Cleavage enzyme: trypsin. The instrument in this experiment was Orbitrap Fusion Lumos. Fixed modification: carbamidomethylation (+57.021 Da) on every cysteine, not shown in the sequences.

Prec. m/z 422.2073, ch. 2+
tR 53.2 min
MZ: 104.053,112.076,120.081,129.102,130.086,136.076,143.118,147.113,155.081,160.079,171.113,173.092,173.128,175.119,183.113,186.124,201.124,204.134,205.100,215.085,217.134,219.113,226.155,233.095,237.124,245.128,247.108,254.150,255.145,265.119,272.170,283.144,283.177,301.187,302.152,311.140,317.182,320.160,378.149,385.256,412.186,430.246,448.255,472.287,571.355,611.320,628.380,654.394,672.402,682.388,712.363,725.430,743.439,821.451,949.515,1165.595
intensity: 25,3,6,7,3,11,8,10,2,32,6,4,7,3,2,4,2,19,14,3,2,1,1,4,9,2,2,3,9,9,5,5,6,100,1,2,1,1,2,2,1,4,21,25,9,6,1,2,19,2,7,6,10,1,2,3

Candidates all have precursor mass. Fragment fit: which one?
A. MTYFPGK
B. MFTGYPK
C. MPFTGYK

Pick A, MTYFPGK. b and y ions that find a matching peak: 7 for A, 2 for B and 2 for C.

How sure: 0.99
Peak annotations: 104.053 M immonium | 120.081 F immonium | 129.102 y_1-H2O | 130.086 y_1-NH3 | 136.076 Y immonium | 147.113 y_1 | 155.081 int. PG | 186.124 y_2-H2O | 204.134 y_2 | 205.100 a_2 | 215.085 b_2-H2O | 217.134 int. FP-CO | 233.095 b_2 | 237.124 int. TY-CO | 245.128 int. FP | 247.108 int. TY-H2O | 265.119 int. TY | 283.144 int. YF-CO | 283.177 y_3-H2O | 301.187 y_3 | 302.152 int. FPG | 311.140 int. YF | 378.149 b_3-H2O | 412.186 int. TYF | 430.246 y_4-H2O | 448.255 y_4 | 611.320 y_5 | 712.363 y_6